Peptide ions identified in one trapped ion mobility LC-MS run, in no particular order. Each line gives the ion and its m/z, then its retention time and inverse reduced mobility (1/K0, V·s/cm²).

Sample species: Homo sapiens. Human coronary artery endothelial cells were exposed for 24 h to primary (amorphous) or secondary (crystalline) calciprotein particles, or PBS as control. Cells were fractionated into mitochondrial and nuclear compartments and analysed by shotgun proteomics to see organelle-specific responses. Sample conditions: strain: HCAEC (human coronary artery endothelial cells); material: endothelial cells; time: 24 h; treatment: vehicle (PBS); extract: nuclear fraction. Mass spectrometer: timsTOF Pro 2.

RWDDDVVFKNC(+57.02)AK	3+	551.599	18.5	0.842
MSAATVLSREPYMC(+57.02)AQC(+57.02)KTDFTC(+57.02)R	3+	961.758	28.7	1.084
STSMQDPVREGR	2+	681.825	9.2	0.953
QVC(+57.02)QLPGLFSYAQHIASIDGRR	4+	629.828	43.2	0.875
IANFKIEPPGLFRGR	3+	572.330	32.2	0.870
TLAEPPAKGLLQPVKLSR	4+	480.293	28.2	0.868
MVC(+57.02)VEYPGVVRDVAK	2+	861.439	28.5	1.115
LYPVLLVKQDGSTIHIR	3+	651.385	33.8	0.930
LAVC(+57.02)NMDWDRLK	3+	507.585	29.6	0.779
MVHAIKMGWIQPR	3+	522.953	23.5	0.879
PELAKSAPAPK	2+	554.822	8.5	0.907
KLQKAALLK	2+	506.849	8.0	0.903
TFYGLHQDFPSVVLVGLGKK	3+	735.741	42.6	0.988
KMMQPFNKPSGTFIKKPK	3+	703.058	14.8	0.974
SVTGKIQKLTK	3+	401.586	8.7	0.730
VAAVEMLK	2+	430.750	19.2	0.782
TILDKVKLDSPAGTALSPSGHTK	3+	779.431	27.3	1.012
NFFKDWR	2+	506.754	21.4	0.842
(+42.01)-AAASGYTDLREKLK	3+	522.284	22.7	0.776
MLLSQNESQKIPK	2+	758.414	16.5	1.103
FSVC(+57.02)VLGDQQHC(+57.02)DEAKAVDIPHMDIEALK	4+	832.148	41.2	1.052
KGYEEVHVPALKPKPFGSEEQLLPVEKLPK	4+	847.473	34.5	1.119
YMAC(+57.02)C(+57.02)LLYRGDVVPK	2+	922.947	30.2	1.128
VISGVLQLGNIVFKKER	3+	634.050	39.7	0.900
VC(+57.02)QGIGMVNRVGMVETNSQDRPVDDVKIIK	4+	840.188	31.3	1.016
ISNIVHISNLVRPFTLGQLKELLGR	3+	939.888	48.9	1.144
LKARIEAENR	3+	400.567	7.4	0.754
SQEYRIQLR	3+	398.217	14.2	0.698
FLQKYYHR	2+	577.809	9.2	0.932
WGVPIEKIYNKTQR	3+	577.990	24.3	0.837
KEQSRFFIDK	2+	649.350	11.3	0.937
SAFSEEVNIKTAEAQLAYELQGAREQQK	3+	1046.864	42.7	1.173
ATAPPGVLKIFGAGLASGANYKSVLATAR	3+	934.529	44.9	1.196
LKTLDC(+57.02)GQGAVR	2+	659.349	10.3	0.951
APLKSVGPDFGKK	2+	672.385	11.8	1.006
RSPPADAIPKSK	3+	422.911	7.7	0.786
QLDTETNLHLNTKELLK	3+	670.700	27.6	0.938
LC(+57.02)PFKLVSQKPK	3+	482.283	18.0	0.791
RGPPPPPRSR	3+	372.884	6.8	0.731
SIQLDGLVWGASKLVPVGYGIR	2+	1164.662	50.6	1.384
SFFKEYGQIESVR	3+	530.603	26.2	0.807
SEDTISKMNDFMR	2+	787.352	24.5	1.019
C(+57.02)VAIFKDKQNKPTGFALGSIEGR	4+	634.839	27.1	0.888
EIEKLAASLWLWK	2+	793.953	46.4	1.090
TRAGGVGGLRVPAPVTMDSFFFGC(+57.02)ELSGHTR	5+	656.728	44.5	0.946
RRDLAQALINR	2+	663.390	14.4	0.982
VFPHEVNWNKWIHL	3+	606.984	41.0	0.860
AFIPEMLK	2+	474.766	33.4	0.798
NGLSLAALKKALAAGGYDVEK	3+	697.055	43.7	0.958
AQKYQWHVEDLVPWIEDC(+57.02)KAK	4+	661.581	40.3	0.903
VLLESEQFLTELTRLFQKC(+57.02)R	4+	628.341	51.6	0.856
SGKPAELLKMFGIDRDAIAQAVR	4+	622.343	42.4	0.860
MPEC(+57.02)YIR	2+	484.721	14.6	0.832
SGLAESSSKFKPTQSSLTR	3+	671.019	14.7	0.918
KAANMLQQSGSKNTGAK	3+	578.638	7.1	0.873